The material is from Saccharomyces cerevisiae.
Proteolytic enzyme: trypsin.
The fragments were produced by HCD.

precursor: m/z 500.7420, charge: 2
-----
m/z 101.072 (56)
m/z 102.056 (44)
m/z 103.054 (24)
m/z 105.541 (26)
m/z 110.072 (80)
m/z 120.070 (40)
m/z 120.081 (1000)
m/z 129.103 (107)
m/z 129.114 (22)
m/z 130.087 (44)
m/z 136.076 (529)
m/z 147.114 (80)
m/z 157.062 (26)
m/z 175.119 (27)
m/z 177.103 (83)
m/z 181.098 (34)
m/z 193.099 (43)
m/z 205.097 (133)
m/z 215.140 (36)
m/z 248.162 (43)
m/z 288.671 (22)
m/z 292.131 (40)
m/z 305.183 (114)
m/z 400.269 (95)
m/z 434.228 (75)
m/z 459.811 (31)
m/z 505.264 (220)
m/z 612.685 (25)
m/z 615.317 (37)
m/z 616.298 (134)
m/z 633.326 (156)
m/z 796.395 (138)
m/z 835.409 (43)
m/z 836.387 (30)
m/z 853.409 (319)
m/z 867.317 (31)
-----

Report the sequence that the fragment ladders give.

The precursor appears at m/z 500.7420 with charge 2+; its neutral mass is 999.469 Da.

The y ions, taken from the C-terminus, build up from water plus a proton (19.018):
y1 147.114: +128.096 = K
y2 248.162: +101.048 = T
y3 305.183: +57.021 = G
y4 434.228: +129.045 = E
y5 505.264: +71.036 = A
y6 633.326: +128.062 = Q
y7 796.395: +163.069 = Y
y8 853.409: +57.014 = G
Taking the last y ion from MH+ leaves 147.07 = F

Result: FGYQAEGTK, 999.466 Da (calculated).

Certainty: very high
Assigned peaks: {"y1": 147.114, "y2": 248.162, "y3": 305.183, "y4": 434.228, "y5": 505.264, "y6": 633.326, "y7": 796.395, "y8": 853.409, "b2": 205.097, "y1-H2O": 129.103, "y1-NH3": 130.087, "y6-H2O": 615.317, "y6-NH3": 616.298, "y8-H2O": 835.409, "y8-NH3": 836.387, "a2": 177.103, "internal YQ": 292.131, "Imm-Q": 101.072, "Imm-E": 102.056, "Imm-F": 120.081, "Imm-Y": 136.076}